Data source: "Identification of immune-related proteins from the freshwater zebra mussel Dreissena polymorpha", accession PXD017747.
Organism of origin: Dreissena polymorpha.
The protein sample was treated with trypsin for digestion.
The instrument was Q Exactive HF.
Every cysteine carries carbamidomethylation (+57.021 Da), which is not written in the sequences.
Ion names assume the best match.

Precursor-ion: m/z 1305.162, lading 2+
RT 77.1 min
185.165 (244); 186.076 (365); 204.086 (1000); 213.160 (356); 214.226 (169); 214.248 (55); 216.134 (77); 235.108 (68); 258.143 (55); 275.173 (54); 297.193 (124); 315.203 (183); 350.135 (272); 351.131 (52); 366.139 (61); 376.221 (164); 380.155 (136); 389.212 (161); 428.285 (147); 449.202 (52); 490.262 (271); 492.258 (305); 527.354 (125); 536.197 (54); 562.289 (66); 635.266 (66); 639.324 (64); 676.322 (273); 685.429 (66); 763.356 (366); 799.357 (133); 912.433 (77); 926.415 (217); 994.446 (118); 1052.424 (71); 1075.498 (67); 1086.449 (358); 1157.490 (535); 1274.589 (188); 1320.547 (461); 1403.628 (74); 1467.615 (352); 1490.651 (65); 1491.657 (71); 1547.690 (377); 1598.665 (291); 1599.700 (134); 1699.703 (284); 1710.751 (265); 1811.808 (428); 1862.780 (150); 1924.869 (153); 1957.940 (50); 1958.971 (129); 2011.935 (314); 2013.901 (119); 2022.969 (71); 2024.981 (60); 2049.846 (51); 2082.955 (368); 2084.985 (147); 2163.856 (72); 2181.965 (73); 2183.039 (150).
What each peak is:
492.26: y4
639.32: y5
799.36: y6
912.43: y7
1075.50: y8
1274.59: y10
1403.63: y11
1490.65: y12
1547.69: y13
1710.75: y14
1811.81: y15
1924.87: y16
2011.94: y17
2082.96: y18
216.13: b2
315.20: b3
428.29: b4
527.35: b5
685.43: b7
297.19: b3-H2O
258.14: int VAS
1491.66: y12 isotope
Potential peptides: {"SKVLVASLTYGSEAQYLCFPGYR": "99%"}
Modified residues: only the fixed ones
Molecular formula: C119H181N29O35S
Calculated mass: 2608.2996 Da
Intensity explained: 31%
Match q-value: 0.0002
Protein match: Sushi, von Willebrand factor type A, EGF and pentraxin domain-containing protein 1 (DPMN_082738, A0A9D3Y9T2)
Residues: 3035-3057
Observed mass: 2608.309 Da
Probable second peptide in the scan: VIYADGEYTMFYACYSGETNQK [z=2] - b2 213.16, y2 275.17, b3 376.22, y3 389.21, y4 490.26, b5 562.29, y6 676.32, y7 763.36, y8 926.42, y9 1086.45, y10 1157.49, y11 1320.55, y12 1467.62, y13 1598.67, y14 1699.70, y18 2163.86